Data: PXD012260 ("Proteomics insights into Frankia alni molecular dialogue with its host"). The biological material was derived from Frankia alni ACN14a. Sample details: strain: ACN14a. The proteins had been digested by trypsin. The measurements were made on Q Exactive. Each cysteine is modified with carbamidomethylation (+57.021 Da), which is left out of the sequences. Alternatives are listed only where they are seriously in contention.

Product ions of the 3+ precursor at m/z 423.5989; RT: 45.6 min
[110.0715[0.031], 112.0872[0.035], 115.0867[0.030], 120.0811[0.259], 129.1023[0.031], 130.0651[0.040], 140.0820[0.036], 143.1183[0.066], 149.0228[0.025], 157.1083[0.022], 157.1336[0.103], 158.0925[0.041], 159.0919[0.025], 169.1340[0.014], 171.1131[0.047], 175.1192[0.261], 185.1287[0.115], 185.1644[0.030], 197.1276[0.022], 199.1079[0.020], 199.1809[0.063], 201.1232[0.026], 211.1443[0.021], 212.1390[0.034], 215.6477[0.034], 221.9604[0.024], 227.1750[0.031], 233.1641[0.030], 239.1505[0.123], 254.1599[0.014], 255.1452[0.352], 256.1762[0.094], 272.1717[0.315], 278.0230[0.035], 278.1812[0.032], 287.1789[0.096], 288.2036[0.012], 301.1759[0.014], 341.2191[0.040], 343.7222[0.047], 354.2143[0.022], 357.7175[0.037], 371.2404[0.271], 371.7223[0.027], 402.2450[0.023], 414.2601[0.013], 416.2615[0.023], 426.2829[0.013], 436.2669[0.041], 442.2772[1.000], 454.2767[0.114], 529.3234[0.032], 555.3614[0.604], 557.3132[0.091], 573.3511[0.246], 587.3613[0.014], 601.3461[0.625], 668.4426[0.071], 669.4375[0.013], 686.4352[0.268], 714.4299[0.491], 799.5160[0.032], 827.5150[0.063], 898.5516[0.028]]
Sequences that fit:
  VRPTFLLAVPR, probability 99%
Precursor mass error: -1.3 ppm
Matched intensity: 87%
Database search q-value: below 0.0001
Protein match: Acyl-CoA synthetase (FRAAL5098, Q0RFK5)
Residues: 265-275
Species: Frankia alni
Neutral mass: 1267.775 Da
Marked peaks: 175.1192 is y1, 272.1717 is y2, 371.2404 is y3, 442.2772 is y4, 555.3614 is y5, 278.1812 is y5^2+, 668.4426 is y6, 256.1762 is b2, 454.2767 is b4, 601.3461 is b5, 301.1759 is b5^2+, 714.4299 is b6, 357.7175 is b6^2+, 827.5150 is b7, 414.2601 is b7^2+, 898.5516 is b8, 157.1083 is y1-18, 158.0925 is y1-17, 254.1599 is y2-18, 255.1452 is y2-17, 354.2143 is y3-17, 239.1505 is b2-17, 120.0811 is b2-17^2+, 436.2669 is b4-18, 426.2829 is a4, 573.3511 is a5, 686.4352 is a6, 799.5160 is a7, 143.1183 is internal-AV-28, 157.1336 is internal-LA-28, 169.1340 is internal-VP-28, 171.1131 is internal-AV, 185.1287 is internal-LA, 197.1276 is internal-VP, 199.1079 is internal-PT, 199.1809 is internal-LL-28, 227.1750 is internal-LL, 112.0872 is imm R-17